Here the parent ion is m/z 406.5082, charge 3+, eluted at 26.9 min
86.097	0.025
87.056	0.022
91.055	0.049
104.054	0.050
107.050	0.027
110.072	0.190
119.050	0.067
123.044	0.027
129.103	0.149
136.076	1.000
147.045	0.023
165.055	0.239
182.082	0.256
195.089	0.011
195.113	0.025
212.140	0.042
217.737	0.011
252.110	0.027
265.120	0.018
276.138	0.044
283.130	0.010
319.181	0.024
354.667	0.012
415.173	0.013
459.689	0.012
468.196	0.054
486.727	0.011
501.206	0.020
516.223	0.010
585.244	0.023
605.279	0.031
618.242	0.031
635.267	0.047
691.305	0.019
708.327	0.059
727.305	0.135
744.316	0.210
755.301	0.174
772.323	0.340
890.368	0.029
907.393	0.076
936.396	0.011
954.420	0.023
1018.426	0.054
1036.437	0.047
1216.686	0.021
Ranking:
* KM(ox)MNGGHYTY	good, 90%
* KMM(ox)NGGHYTY	speculative, 5%
These differ only in where the modification sits.
Mods: oxidation on M2; Share of listed intensity explained: 66%; Backbone bonds with an ion: 5 of 9; Species: Homo sapiens; Precursor neutral mass: 1216.503 Da
Matched peaks (top candidate): 87.06: imm N, 104.05: imm M, 110.07: imm H, 136.08: imm Y, 182.08: y1, 195.09: b3-H2O(2+), 212.14: b2-CH4SO, 252.11: b4-H2O(2+), 265.12: y2-H2O, 276.14: b2, 283.13: y2, 415.17: int. GGHY, 459.69: b8-NH3(2+), 468.20: b8(2+), 618.24: b6-NH3, 635.27: b6, 708.33: b7-CH4SO, 755.30: b7-NH3, 772.32: b7, 1018.43: b9-H2O, 1036.44: b9

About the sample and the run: The sample derives from Homo sapiens. Sample conditions: extract: MHC class I immunoprecipitated peptides. Digestion protocol: none (no protease). Spectra from orbitrap.